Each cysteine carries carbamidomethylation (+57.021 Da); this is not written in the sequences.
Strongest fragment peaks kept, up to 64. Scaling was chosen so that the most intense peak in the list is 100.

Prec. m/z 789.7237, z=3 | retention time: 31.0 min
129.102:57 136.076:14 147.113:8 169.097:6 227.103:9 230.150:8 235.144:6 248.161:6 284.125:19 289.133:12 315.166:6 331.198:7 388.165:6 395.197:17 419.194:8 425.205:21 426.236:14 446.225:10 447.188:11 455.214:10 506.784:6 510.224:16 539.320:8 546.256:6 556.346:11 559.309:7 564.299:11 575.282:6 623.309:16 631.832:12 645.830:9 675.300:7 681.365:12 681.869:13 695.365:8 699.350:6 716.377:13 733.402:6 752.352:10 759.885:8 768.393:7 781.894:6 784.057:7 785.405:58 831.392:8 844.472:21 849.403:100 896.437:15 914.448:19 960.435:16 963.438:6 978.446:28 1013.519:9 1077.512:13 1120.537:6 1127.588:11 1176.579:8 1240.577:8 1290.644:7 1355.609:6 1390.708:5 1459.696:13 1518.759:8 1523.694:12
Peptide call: KTVNLCKPADYVEPEIDM(ox)TK - very strong, 99%
Formula: C102H167N25O35S2; Bond coverage: 15 of 19; Observed mass: 2366.149 Da; Residues the ladder does not order: K1-T2, V3-L5, P8-A9
Peak labels:
129.102 57 y1-18
136.076 14 Y immonium
147.113 8 y1
169.097 6 int. PA
227.103 9 int. EP
230.150 8 b2
235.144 6 ?
248.161 6 y2
284.125 19 int. PAD
289.133 12 int. CK
315.166 6 int. TVN
331.198 7 y3-64
388.165 6 int. NLC
395.197 17 y3
419.194 8 ?
425.205 21 y7^2
426.236 14 b4-17
446.225 10 y4-64
447.188 11 int. PADY
455.214 10 int. VEPE
506.784 6 b9^2
510.224 16 y4
539.320 8 b5-17
546.256 6 int. PADYV
556.346 11 b5
559.309 7 y5-64
564.299 11 b10^2
575.282 6 ?
623.309 16 y5
631.832 12 ?
645.830 9 b11^2
675.300 7 int. PADYVE
681.365 12 ?
681.869 13 ?
695.365 8 b12^2
699.350 6 b6-17
716.377 13 b6
733.402 6 ?
752.352 10 y6
759.885 8 b13^2
768.393 7 precursor-64^3
781.894 6 ?
784.057 7 ?
785.405 58 y7-64
831.392 8 y7-18
844.472 21 b7
849.403 100 y7
896.437 15 ?
914.448 19 y8-64
960.435 16 y8-18
963.438 6 ?
978.446 28 y8
1013.519 9 y9-64
1077.512 13 y9
1120.537 6 ?
1127.588 11 b10
1176.579 8 y10-64
1240.577 8 y10
1290.644 7 b11
1355.609 6 y11
1390.708 5 ?
1459.696 13 y13-64
1518.759 8 b13
1523.694 12 y13

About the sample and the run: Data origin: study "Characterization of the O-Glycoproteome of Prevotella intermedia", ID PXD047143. Sample from Prevotella intermedia ATCC 25611 = DSM 20706. The sample: strain: ATCC 25611. The digesting enzyme was trypsin. The mass spectrometer used for acquisition was Orbitrap Fusion Lumos.